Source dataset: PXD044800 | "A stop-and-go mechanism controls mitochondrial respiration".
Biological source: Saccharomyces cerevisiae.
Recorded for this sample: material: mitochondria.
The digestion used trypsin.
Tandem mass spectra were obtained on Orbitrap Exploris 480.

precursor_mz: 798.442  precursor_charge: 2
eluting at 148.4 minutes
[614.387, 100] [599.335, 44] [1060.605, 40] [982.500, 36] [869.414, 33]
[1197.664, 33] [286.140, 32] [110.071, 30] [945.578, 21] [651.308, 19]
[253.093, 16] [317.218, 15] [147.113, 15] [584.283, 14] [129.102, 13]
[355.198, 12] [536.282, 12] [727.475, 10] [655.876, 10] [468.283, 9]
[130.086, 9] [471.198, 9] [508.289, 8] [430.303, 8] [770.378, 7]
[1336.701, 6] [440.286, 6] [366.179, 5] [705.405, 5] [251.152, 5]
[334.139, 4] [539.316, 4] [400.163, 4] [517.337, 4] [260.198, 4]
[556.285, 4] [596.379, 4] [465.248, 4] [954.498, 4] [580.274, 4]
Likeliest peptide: ADVIHDFAIPSLGIK (secure, 99%)
Modifications: none | Molecular formula: C74H118N18O21 | Intensity explained: 94% | Cleavages seen: 12 of 14 | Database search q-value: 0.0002 | Source protein: Cytochrome c oxidase subunit 2 (COX2, P00410) | Position in protein: 182-196 | Neutral mass: 1594.869 Da | Specificity: one end was not made by the enzyme | Order not fixed by the main ion series: A1-D2, F7-A8
Fragment matches: imm(H) (110.07); y1-18 (129.10); y1-17 (130.09); y1 (147.11); internal IH (251.15); internal HD (253.09); y2 (260.20); b3 (286.14); y3 (317.22); internal DFA (334.14); internal PSLG (355.20); internal IHD (366.18); internal HDF (400.16); y4 (430.30); internal DVIH (465.25); internal PSLGI (468.28); internal HDFA (471.20); a5 (508.29); y5 (517.34); b5 (536.28); y6-18 (596.38); y11^2+ (599.34); y6 (614.39); b6 (651.31); y12^2+ (655.88); y13^2+ (705.41); y7 (727.48); b8 (869.41); y9 (945.58); a9 (954.50); b9 (982.50); y10 (1060.61); y11 (1197.66); b13 (1336.70)